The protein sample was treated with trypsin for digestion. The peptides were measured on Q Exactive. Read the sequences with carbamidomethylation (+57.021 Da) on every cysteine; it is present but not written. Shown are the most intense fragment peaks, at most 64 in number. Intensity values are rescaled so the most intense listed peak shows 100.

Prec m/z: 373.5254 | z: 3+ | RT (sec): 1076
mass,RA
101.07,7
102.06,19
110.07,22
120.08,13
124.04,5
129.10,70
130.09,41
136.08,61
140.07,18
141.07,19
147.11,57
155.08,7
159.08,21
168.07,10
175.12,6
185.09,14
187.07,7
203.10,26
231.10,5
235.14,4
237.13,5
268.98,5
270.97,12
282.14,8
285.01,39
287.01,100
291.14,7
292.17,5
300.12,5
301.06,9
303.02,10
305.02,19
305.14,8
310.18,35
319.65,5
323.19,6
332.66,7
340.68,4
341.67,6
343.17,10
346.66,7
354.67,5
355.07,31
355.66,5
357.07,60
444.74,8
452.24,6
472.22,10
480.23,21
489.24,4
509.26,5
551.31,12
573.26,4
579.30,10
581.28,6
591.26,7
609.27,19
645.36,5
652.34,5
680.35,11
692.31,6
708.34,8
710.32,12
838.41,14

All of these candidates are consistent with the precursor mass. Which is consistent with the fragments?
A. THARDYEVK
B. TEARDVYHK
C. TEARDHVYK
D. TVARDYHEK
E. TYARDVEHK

Choice C, TEARDHVYK. How many b and y ions does each candidate match? 4 for A, 5 for B, 8 for C, 2 for D and 2 for E.

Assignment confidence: very high, 99%
Peak annotations: 102.06 = imm E, 110.07 = imm H, 129.10 = y1-H2O+, 130.09 = y1-NH3+, 136.08 = imm Y, 147.11 = y1+, 203.10 = a2+, 231.10 = b2+, 292.17 = y2-H2O+, 310.18 = y2+, 343.17 = internal-ARD, 346.66 = b6-H2O++, 355.66 = b6++, 444.74 = y7++, 472.22 = internal-EARD, 480.23 = internal-ARDH, 509.26 = y8++, 573.26 = b5+, 692.31 = b6-H2O+, 710.32 = b6+